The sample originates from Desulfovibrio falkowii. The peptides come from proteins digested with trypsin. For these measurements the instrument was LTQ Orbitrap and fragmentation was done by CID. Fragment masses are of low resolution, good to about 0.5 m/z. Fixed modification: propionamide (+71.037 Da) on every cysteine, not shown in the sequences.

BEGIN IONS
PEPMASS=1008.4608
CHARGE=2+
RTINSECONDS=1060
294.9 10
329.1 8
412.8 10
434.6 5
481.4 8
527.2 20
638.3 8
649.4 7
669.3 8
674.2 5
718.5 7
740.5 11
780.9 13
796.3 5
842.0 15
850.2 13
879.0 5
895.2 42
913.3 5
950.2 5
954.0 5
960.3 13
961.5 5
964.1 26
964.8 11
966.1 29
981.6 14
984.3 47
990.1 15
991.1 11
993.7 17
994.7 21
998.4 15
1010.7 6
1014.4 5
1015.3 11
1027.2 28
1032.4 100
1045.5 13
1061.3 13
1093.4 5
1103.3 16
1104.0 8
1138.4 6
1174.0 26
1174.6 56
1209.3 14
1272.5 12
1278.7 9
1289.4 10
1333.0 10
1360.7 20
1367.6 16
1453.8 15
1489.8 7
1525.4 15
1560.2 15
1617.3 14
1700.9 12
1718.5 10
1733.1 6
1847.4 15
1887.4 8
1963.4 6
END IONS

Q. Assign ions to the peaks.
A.
ion	m/z
y6	649.4
y11	1032.4
y12	1103.3
y13	1174.6
y14	1289.4
y15	1360.7
y17²⁺	780.9
y18	1617.3
y19	1718.5
y20	1847.4
b6	527.2
b9	842.0
b10	913.3
b11	984.3
b13	1138.4
b14	1209.3
b16	1367.6
b18	1525.4
y11-H2O	1014.4
y11-NH3	1015.3
y14-NH3	1272.5
b7-H2O	638.3
b10-H2O	895.2
b11-H2O	966.1

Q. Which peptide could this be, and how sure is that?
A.
1) APETGAEADAAPGASASAQESK 99%

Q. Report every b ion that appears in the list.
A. b6, b9, b10, b11, b13, b14, b16 and b18.